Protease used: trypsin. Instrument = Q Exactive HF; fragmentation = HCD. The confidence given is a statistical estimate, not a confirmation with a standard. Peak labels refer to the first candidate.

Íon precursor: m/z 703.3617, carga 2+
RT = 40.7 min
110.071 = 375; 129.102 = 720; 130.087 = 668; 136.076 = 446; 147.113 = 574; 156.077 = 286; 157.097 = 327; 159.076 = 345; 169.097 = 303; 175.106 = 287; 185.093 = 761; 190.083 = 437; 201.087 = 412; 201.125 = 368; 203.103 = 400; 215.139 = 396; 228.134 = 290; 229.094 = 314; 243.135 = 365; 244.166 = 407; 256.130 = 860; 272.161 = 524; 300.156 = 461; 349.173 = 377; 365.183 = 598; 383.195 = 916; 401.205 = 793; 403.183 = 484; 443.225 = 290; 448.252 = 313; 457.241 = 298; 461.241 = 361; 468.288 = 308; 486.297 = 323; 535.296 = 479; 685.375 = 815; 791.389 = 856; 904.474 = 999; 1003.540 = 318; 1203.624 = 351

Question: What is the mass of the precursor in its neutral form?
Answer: The neutral mass is 1404.709 Da, from (m/z − 1.00728) × 2.

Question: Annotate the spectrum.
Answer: 147.113 = y1 | 349.173 = y3 | 791.389 = y7 | 904.474 = y8 | 1003.540 = y9 | 1203.624 = y11 | 203.103 = b2 | 403.183 = b4 | 129.102 = y1-H2O | 130.087 = y1-NH3 | 185.093 = b2-H2O | 256.130 = b3-H2O | 175.106 = a2 | 300.156 = internal-AEV | 401.205 = internal-TAEV | 443.225 = internal-SQQV | 457.241 = internal-ISQQ

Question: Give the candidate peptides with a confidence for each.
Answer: TTAEVISQQVSDK (confidence 99%)